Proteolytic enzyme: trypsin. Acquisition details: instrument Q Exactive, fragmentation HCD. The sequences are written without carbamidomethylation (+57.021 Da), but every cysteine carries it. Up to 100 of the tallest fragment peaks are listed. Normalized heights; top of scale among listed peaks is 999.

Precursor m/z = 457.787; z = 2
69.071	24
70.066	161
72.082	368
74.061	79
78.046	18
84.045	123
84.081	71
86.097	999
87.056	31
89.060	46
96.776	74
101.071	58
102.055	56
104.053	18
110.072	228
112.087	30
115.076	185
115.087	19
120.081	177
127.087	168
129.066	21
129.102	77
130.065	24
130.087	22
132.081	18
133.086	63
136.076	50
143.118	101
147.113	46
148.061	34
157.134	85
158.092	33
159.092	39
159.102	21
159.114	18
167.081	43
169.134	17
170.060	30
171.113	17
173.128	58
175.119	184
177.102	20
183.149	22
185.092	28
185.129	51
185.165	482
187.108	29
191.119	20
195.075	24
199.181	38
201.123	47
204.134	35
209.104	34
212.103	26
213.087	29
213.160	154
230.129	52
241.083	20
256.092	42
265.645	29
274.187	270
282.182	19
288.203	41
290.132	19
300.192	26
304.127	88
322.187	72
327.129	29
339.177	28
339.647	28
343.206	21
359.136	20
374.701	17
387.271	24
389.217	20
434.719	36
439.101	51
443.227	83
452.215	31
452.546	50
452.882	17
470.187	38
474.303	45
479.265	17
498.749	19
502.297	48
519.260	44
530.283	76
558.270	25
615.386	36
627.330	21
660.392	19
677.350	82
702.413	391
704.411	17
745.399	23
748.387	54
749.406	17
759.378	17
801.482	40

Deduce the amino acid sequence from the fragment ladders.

The precursor's neutral mass is 913.559 Da, given m/z 457.787 and charge 2+.

We read the y series from the C-terminus, starting from water plus a proton (19.018):
y1 175.119: +156.101 = R
y2 274.187: +99.068 = V
y3 389.217: +115.030 = D
y4 502.297: +113.080 = L/I
y5 615.386: +113.089 = L/I
y6 702.413: +87.027 = S
y7 801.482: +99.069 = V
Gap between the last y ion and the whole peptide (MH+): 113.08 = L/I

Here is the b series, read from the N-terminus and starting from a proton (1.007):
b2 213.160: +212.153 = a gap that could be L/I + V
b3 300.192: +87.032 = S

Peptide matched to the spectrum: IVSLIDVR, computed mass 913.560 Da. The masses do not tell L from I, so that choice is not read from the ladders.

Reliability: 99%
What each peak is:
175.12 → y1
274.19 → y2
389.22 → y3
502.30 → y4
615.39 → y5
702.41 → y6
801.48 → y7
213.16 → b2
300.19 → b3
158.09 → y1-NH3
282.18 → b3-H2O
185.17 → a2
159.11 → int. VS-CO
173.13 → int. SL-CO
187.11 → int. VS
201.12 → int. SL
72.08 → Imm-V
86.10 → Imm-L/I
112.09 → Imm-R-NH3